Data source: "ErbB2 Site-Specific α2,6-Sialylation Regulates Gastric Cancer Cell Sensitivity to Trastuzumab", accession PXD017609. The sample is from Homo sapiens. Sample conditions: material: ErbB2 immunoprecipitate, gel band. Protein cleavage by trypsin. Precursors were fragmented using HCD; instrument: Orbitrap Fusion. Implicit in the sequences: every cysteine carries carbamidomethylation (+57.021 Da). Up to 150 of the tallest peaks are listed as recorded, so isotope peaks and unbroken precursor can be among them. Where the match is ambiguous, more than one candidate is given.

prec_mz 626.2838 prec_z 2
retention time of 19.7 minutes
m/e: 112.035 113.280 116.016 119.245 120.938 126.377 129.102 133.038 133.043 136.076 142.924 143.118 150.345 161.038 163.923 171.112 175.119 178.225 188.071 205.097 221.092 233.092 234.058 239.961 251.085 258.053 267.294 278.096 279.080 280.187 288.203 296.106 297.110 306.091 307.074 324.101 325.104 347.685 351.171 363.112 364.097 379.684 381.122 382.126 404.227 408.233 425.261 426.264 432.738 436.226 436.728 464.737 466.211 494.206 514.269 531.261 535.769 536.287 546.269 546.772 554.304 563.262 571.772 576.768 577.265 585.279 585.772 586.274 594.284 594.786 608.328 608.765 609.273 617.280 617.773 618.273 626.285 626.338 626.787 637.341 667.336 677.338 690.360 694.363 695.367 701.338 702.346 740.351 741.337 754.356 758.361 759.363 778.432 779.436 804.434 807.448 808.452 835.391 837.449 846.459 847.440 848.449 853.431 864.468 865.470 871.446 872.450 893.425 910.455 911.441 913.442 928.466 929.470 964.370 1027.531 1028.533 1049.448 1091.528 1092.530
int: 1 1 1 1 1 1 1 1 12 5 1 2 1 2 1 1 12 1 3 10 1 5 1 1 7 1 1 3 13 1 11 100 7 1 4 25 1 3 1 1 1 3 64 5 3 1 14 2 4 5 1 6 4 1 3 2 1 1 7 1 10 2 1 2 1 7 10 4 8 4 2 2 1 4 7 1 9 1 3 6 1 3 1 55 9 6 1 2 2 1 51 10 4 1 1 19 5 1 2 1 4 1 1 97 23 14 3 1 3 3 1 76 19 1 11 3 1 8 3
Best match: CYGLGM(+15.99)EHLR
Posterior probability: 99%
Elemental formula: C52H82N16O16S2 | Calculated mass: 1250.5536 Da | Precursor error: -0.5 ppm | Intensity explained: 87% | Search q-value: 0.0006 | Protein match: Receptor tyrosine-protein kinase erbB-2 (ERBB2, P04626) | Residues: 342-351 | Cleavage: one end was not made by the enzyme | Order not shown by the fragments: none
Ion assignments:
y1: 175.119
y2: 288.203
y3: 425.261
y4: 554.304
y5: 701.338
y5++: 351.171
y6: 758.361
y6++: 379.684
y7: 871.446
y7++: 436.226
y8: 928.466
y8++: 464.737
y9: 1091.528
y9++: 546.269
b2: 324.101
b3: 381.122
b4: 494.206
b8: 964.370
y3-NH3: 408.233
y5-CH4SO: 637.341
y6-CH4SO: 694.363
y6-H2O: 740.351
y6-NH3: 741.337
y6-CH4SO++: 347.685
y7-CH4SO: 807.448
y7-H2O: 853.431
y7-CH4SO++: 404.227
y8-CH4SO: 864.468
y8-H2O: 910.455
y8-NH3: 911.441
y8-CH4SO++: 432.738
y9-CH4SO: 1027.531
y9-CH4SO++: 514.269
b2-H2O: 306.091
b3-H2O: 363.112
a1: 133.043
a2: 296.106
a4: 466.211
prec-CH4SO++: 594.284
prec-H2O++: 617.280
prec-NH3++: 617.773
prec++: 626.285
int(GL-CO): 143.118
int(GL): 171.112
int(YG): 221.092
immonium Y: 136.076
a2 isotope: 297.110
b2 isotope: 325.104
b3 isotope: 382.126
y3 isotope: 426.264
y7++ isotope: 436.728
y9++ isotope: 546.772
prec-CH4SO++ isotope: 594.786
prec-NH3++ isotope: 618.273
prec++ isotope: 626.787
y6-CH4SO isotope: 695.367
y5 isotope: 702.346
y6 isotope: 759.363
y7-CH4SO isotope: 808.452
y8-CH4SO isotope: 865.470
y7 isotope: 872.450
y8 isotope: 929.470
y9-CH4SO isotope: 1028.533
y9 isotope: 1092.530